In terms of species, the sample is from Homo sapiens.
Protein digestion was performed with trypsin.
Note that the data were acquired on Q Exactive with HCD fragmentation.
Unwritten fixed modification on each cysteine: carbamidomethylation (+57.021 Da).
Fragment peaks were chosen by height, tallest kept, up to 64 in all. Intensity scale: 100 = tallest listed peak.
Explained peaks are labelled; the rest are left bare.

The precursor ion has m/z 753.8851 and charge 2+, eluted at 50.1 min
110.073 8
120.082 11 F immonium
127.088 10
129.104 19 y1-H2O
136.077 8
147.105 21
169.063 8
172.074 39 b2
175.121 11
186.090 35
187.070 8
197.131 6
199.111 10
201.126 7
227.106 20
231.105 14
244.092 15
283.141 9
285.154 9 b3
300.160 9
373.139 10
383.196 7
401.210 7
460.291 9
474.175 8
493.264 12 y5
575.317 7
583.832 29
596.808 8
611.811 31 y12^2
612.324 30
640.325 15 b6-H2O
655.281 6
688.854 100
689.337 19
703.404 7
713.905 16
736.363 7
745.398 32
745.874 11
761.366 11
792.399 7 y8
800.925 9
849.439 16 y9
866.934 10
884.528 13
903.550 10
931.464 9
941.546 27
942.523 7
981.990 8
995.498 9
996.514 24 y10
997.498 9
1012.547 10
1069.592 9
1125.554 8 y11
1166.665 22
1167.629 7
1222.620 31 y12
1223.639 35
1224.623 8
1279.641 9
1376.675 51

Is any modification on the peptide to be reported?
Negative.

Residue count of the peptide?
Number of residues: 15.

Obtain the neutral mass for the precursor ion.
1505.756 Da. Working: subtract the proton mass 1.00728 from the m/z, then multiply by 2.

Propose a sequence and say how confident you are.
GNLPEFGDAISTASK
Match probability: 99%